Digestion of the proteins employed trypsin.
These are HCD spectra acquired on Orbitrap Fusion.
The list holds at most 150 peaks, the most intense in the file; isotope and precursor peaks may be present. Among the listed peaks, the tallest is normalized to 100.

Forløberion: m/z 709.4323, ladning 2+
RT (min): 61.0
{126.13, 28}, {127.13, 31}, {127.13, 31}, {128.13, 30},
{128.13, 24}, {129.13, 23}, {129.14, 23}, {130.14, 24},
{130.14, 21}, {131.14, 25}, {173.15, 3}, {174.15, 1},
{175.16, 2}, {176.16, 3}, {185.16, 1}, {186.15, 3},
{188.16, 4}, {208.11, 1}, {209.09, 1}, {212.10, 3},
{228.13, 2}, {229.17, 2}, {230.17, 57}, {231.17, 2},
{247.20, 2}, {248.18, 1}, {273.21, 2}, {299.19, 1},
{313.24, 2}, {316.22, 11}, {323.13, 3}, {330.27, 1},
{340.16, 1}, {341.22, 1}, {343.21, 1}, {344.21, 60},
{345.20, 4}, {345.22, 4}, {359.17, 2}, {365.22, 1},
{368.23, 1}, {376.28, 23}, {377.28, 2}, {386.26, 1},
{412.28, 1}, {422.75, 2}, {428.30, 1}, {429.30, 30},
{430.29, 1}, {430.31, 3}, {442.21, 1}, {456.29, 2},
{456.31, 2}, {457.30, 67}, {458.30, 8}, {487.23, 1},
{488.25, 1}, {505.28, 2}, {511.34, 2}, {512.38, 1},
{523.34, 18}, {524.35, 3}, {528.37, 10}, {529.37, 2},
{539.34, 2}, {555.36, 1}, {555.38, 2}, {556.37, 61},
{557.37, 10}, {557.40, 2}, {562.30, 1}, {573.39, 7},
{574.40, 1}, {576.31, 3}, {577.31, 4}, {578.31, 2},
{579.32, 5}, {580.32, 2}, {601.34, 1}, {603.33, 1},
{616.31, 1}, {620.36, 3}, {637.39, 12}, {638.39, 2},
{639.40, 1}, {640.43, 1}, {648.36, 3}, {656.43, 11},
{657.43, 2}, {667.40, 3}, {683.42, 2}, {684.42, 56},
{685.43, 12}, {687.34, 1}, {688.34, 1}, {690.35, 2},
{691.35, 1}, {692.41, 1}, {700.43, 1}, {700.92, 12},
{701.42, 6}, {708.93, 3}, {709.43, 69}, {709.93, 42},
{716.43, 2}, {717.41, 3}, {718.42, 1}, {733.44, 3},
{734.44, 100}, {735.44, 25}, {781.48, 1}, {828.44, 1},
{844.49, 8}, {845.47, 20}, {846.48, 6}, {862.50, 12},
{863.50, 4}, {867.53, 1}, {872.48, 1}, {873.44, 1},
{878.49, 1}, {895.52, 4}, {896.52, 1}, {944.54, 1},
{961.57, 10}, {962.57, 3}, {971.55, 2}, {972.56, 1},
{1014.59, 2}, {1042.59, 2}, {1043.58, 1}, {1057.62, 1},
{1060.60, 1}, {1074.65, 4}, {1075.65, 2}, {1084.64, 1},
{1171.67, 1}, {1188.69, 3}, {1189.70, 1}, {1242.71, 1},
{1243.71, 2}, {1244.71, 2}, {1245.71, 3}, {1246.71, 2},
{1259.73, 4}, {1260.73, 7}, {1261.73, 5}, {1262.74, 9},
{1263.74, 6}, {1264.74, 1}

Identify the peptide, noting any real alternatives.
1) [TMT6plex]-NLVQPNFK[TMT6plex] (confidence 99%)

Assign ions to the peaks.
126.13 = tag reporter | 127.13 = tag reporter | 127.13 = tag reporter | 128.13 = tag reporter | 128.13 = tag reporter | 129.13 = tag reporter | 129.14 = tag reporter | 130.14 = tag reporter | 130.14 = tag reporter | 131.14 = tag reporter | 212.10 = PN internal | 228.13 = VQ internal | 230.17 = tag ion | 231.17 = tag ion isotope | 316.22 = a1 | 340.16 = QPN internal | 341.22 = LVQ internal | 344.21 = b1 | 345.22 = b1 isotope | 359.17 = PNF internal | 376.28 = y1 | 377.28 = y1 isotope | 429.30 = a2 | 430.31 = a2 isotope | 457.30 = b2 | 458.30 = b2 isotope | 487.23 = QPNF internal | 523.34 = y2 | 524.35 = y2 isotope | 528.37 = a3 | 529.37 = a3 isotope | 539.34 = b3-NH3 | 556.37 = b3 | 557.37 = b3 isotope | 620.36 = y3-NH3 | 637.39 = y3 | 638.39 = y3 isotope | 656.43 = a4 | 657.43 = a4 isotope | 667.40 = b4-NH3 | 684.42 = b4 | 685.43 = b4 isotope | 700.43 = p-H2O++ | 700.92 = p-NH3++ | 701.42 = p-NH3++ isotope | 709.43 = p++ | 709.93 = p++ isotope | 716.43 = y4-H2O | 717.41 = y4-NH3 | 718.42 = y4-NH3 isotope | 734.44 = y4 | 735.44 = y4 isotope | 781.48 = b5 | 845.47 = y5-NH3 | 846.48 = y5-NH3 isotope | 862.50 = y5 | 863.50 = y5 isotope | 867.53 = a6 | 878.49 = b6-NH3 | 895.52 = b6 | 896.52 = b6 isotope | 944.54 = y6-NH3 | 961.57 = y6 | 962.57 = y6 isotope | 1014.59 = a7 | 1042.59 = b7 | 1043.58 = b7 isotope | 1057.62 = y7-NH3 | 1074.65 = y7 | 1075.65 = y7 isotope

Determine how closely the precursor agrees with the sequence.
By calculation the m/z is 709.4320, which means an error of +0.4 ppm.